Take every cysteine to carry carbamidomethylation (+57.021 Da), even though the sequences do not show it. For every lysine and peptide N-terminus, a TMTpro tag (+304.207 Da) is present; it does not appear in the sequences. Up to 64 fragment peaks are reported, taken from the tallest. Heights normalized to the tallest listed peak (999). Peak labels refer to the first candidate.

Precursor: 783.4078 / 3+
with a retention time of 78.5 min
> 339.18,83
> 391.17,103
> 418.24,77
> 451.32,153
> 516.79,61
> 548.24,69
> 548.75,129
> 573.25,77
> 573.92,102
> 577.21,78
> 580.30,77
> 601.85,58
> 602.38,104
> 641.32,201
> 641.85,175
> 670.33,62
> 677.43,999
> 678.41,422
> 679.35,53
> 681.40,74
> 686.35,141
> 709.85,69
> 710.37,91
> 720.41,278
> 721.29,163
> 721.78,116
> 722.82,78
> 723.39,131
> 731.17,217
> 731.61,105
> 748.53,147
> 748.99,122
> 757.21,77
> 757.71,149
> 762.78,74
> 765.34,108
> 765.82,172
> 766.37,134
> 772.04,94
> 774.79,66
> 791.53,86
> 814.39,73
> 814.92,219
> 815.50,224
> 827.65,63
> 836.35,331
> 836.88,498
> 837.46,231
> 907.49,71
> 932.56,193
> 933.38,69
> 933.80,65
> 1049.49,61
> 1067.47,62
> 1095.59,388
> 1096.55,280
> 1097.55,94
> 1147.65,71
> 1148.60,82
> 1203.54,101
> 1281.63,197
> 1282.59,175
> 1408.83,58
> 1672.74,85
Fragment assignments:
677.43	y(3)
836.88	b(12)(2+)
678.41	y(3) 13C
1095.59	b(8)
1096.55	b(8) 13C
641.32	b(9)(2+)
1281.63	b(9)
932.56	b(7)
1282.59	b(9) 13C
451.32	y(1)
548.75	b(8)(2+)
721.78	b(10)(2+)
339.18	y(3)(2+)
418.24	b(1)
580.30	y(2)
907.49	y(5)
933.38	b(7) 13C
1067.47	y(6)
1049.49	y(6)-18
Putative peptide: LTGVDAAYWCETPEK
ID confidence: high, 99%
Alternative assignments: -
PTMs: only the fixed ones
Chemical formula: C93[13C]14H164N20[15N]4O32S
Calculated monoisotopic mass: 2347.2015 Da
Explained intensity: 45%
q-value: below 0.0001
Taxon: Streptomyces formicae

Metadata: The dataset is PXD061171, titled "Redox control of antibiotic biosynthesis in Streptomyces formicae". Species sampled: Streptomyces formicae. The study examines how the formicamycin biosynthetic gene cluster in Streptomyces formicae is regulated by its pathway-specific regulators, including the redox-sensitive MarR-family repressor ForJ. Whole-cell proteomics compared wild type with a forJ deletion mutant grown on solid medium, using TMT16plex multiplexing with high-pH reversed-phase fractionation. Recorded for this sample: material: whole-cell biomass; medium: SFM agar; time: 5 days growth. Proteins were digested with trypsin. The fragmentation method was CID, and the measurements were made on Orbitrap Eclipse. Fragment tolerance: 0.5 m/z.